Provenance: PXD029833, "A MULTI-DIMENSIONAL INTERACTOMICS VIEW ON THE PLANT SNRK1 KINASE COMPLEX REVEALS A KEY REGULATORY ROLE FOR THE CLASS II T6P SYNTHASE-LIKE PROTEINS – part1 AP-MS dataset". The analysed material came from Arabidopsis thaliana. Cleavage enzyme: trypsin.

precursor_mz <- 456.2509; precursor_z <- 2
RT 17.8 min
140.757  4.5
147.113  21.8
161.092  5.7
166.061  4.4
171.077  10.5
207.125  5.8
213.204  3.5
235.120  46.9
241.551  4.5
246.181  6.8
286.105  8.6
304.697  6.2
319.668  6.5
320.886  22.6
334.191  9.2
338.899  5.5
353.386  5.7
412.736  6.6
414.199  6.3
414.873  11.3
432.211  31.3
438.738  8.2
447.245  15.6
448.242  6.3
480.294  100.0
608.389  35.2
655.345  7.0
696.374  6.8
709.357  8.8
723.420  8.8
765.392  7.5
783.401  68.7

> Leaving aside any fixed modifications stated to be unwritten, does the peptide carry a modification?
No modifications to list.

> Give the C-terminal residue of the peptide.
Residue: lysine (K).

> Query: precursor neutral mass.
910.487 Da, calculated as (m/z − 1.00728) × 2.

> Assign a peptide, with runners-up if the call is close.
KSTDPHVK
Probability: 0.98
Other possibilities: nothing close

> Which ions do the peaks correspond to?
- 147.113: y1
- 246.181: y2
- 480.294: y4
- 696.374: y6
- 783.401: y7
- 432.211: b4
- 765.392: b7
- 414.199: b4-H2O
- 447.245: parent-H2O(2+)
- 207.125: int. PH-CO
- 235.120: int. PH
- 334.191: int. PHV

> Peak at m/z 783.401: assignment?
The ion y7 accounts for m/z 783.401: the last 7 residues (STDPHVK), charge 1+.

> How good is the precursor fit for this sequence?
Since the calculated m/z is 456.2509, the error works out to 0.0 ppm.

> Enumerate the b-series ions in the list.
b4 and b7.